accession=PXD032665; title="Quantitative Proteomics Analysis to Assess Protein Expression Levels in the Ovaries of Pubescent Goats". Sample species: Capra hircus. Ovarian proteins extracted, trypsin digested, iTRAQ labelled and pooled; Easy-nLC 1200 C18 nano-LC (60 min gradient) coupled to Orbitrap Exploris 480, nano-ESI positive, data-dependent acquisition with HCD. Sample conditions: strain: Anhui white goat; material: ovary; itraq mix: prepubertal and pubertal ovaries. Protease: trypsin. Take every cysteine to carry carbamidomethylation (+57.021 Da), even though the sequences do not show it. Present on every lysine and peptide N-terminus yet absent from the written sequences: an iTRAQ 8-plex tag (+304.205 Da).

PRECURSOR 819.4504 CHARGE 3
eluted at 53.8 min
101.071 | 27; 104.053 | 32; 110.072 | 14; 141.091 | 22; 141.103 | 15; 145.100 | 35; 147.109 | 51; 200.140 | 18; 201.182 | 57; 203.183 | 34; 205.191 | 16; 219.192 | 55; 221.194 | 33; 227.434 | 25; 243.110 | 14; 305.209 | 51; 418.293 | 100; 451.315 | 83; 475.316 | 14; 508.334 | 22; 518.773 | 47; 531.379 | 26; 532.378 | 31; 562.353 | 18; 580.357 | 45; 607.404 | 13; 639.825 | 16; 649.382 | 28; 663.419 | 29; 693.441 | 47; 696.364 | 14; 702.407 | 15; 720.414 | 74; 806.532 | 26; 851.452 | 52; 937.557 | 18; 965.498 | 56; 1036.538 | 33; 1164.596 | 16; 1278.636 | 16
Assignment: LGSSAMNAQNIQMLLEK (prob. 0.99)
Modifications: only the fixed ones
Molecular formula: C91[13C]14H182N28[15N]2O32S2
Monoisotopic mass: 2455.3388 Da
Mass error: -3.8 ppm
Share of listed intensity explained: 57%
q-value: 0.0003
Protein match: E3 ubiquitin-protein ligase (UBR1, A0A452FHV0)
Location: 948-964
Species: Capra hircus
Precursor neutral mass: 2455.329 Da
What each peak is:
immonium Q 101.07
immonium M 104.05
int QN 243.11
tag ion 305.21
b1 418.29
y1 451.32
b2 475.32
b3 562.35
y2 580.36
b4 649.38
y3 693.44
b5-H2O 702.41
b5 720.41
y4 806.53
b6 851.45
y5 937.56
b7 965.50
b8 1036.54
b9 1164.60
b10 1278.64